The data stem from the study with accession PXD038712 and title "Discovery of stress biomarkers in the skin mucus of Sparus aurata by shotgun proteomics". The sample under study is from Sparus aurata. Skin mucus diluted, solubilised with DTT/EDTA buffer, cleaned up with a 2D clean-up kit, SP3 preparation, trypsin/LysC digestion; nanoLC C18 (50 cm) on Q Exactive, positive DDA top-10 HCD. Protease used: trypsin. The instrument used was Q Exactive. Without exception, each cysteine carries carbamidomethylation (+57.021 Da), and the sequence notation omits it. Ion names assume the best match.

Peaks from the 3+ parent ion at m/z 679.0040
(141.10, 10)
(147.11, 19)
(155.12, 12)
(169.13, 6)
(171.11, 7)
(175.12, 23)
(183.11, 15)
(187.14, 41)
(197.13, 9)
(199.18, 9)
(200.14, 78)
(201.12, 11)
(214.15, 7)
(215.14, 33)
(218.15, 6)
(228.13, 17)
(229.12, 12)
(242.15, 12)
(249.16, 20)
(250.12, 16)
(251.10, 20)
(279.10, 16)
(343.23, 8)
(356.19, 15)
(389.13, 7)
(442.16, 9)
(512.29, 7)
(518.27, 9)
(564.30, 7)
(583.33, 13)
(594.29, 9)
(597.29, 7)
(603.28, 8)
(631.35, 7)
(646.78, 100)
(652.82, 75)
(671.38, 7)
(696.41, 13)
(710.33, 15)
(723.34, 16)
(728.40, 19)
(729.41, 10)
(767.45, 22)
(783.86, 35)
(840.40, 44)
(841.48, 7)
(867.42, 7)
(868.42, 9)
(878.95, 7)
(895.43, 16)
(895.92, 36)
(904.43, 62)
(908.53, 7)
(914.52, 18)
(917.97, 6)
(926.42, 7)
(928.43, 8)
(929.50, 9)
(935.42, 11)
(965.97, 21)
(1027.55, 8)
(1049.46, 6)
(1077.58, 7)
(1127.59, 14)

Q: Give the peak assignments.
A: {"y1": 175.12, "y5": 594.29, "y6": 723.34, "y8": 935.42, "y9": 1049.46, "y10 2+": 603.28, "y11 2+": 652.82, "y12 2+": 710.33, "y13 2+": 783.86, "y14 2+": 840.40, "y15 2+": 904.43, "b2": 228.13, "b3": 356.19, "y15-H2O 2+": 895.43, "y15-NH3 2+": 895.92, "a2": 200.14, "int. IQ-CO": 214.15, "int. IQ": 242.15, "int. FDVR": 518.27}

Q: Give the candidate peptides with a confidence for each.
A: {"NIQLFDVRNPDEYQAGR": 0.99}

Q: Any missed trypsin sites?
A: Cleavage did not occur after R8; the total is 1.

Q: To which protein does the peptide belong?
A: Thiosulfate:glutathione sulfurtransferase-like (si:ch211-161h7.8, A0A671W8U0), residues 76 to 92.

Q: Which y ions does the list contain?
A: y1, y5, y6, y8, y9, y10, y11, y12, y13, y14 and y15.